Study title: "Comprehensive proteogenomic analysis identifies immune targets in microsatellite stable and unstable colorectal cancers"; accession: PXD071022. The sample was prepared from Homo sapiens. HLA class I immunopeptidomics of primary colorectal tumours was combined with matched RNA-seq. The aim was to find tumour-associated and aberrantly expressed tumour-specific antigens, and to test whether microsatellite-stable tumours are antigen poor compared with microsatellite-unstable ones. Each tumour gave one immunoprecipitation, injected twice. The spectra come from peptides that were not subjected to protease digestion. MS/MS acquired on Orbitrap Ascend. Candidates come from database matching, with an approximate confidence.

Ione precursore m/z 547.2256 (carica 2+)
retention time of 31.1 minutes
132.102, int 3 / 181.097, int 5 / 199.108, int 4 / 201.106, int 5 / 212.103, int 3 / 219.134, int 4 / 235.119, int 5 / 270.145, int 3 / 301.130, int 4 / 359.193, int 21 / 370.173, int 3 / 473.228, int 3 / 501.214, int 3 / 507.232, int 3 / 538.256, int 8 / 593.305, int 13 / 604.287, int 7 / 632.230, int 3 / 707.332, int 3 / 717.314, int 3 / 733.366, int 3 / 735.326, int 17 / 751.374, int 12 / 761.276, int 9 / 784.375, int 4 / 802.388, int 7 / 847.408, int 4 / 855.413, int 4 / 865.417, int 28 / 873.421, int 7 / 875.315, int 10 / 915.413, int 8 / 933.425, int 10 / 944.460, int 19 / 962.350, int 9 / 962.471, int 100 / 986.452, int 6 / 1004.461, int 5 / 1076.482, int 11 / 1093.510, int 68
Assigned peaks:
132.102: y1
219.134: y2
301.130: b2
632.230: b5
761.276: b6
875.315: b7
962.350: b8
Sequences that fit: {"YHDDTENSL": "90%"}
Mods: none
Calculated mass: 1092.4360 Da
Explained intensity: 10%
Bonds covered: 5 of 8
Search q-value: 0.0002
Protein: Zinc finger SWIM domain-containing protein 6 (ZSWIM6, Q9HCJ5)
Likely co-fragmented peptide: MPNGTPHPTAA [z=2] - y4 359.193, b5 501.214, y6 593.305, b7 735.326, y8 751.374, y9 865.417, b9 933.425, y10 962.471, b10 1004.461